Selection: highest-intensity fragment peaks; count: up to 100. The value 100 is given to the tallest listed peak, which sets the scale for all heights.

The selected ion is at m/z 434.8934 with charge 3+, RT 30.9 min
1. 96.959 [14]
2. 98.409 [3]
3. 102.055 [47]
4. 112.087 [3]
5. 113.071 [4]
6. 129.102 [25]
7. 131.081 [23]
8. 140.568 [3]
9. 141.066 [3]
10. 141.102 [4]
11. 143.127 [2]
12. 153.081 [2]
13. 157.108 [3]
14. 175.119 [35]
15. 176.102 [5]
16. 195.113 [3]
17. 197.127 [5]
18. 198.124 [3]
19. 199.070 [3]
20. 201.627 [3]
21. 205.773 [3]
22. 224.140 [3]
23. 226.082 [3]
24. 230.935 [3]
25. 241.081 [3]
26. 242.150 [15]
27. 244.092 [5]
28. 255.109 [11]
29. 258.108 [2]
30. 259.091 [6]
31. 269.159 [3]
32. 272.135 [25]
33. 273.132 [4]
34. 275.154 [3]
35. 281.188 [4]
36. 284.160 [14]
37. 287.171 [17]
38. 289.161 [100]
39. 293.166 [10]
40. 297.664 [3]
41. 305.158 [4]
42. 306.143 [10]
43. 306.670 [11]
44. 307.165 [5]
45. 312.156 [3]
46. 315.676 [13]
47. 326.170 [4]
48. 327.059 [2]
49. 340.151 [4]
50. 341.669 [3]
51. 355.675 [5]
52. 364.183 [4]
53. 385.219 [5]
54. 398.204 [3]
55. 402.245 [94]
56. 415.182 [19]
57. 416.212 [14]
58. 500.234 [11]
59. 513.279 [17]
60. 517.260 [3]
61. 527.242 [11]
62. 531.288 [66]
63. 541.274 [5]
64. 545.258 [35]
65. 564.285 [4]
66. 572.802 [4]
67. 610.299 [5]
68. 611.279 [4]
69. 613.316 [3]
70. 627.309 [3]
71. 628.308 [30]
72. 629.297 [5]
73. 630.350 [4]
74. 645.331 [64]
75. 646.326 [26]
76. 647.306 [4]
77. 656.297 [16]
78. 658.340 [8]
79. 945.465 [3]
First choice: [Carbamidomethyl]-TKEEINELNR
Conf.: fairly high
PTMs: carbamidomethylation on the N-terminus; Chemical formula: C53H91N17O21; Matched intensity: 66%; Backbone bonds with an ion: 9 of 9; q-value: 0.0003
Peak annotations:
- y2, 289.161
- y3, 402.245
- y4, 531.288
- y5, 645.331
- E immonium, 102.055
- y1, 175.119
- b4, 545.258
- y5-NH3, 628.308
- y2-NH3, 272.135
- a1, 131.081
- b2, 287.171
- y4-H2O, 513.279
- b3, 416.212
- b4-H2O, 527.242
- b5, 658.340
- int EE, 259.091
- y3-NH3, 385.219
- int NE, 244.092
- y9++, 572.802
- y9-NH3++, 564.285
- b4++, 273.132
- b3-H2O, 398.204
- a4, 517.260
- int EE-H2O, 241.081
- y3++, 201.627
- b2-H2O, 269.159
- R-NH3 immonium, 112.087
- y1-H2O, 157.108
- int NE-H2O, 226.082

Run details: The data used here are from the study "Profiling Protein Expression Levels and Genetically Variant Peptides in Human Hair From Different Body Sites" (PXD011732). Species sampled: Homo sapiens. The peptides come from proteins digested with trypsin. Instrument: Q Exactive (fragmentation by HCD).